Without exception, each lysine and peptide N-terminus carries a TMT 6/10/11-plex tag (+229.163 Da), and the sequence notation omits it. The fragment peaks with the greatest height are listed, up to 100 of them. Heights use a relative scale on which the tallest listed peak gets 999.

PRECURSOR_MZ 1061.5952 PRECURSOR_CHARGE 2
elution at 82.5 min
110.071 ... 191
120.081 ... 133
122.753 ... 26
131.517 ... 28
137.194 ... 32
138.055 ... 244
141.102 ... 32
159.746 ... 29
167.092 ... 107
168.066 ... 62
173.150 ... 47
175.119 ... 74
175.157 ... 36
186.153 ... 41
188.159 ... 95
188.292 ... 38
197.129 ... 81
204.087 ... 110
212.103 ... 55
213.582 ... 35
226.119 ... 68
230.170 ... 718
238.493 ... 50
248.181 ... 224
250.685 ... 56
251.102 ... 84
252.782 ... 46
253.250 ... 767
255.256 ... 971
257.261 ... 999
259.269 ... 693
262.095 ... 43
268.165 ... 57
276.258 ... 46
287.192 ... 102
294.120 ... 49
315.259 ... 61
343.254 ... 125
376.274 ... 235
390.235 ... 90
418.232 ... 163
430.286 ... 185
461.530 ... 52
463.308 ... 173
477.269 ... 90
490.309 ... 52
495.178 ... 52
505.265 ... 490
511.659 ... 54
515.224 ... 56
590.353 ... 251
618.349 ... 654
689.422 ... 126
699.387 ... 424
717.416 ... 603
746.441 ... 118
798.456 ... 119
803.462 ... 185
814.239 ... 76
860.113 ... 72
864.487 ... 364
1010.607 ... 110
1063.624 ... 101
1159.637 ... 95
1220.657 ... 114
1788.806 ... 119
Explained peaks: 376.274 (y1), 463.308 (y2), 746.441 (y4), 803.462 (y5), 1159.637 (y9), 287.192 (b1), 418.232 (b2), 505.265 (b3), 618.349 (b4), 717.416 (b5), 864.487 (b6), 1220.657 (b10), 390.235 (a2), 477.269 (a3), 590.353 (a4), 689.422 (a5), 120.081 (F immonium), 230.170 (tag ion)
Rank 1: GMSLVFVGAEVGPWSK
ID confidence: 99%
Molecular formula: C93[13C]8H158N20[15N]2O25S; Calculated mass: 2121.1698 Da; Mass error: +2.8 ppm; Cleavages seen: 12 of 15; Measured neutral mass: 2121.176 Da

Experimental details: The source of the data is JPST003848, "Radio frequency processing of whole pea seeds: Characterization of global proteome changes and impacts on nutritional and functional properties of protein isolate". Biological source: Lathyrus oleraceus subsp. oleraceus. The sample: material: seed protein isolate. The proteins had been digested by trypsin. The mass spectrometer used for acquisition was Q Exactive.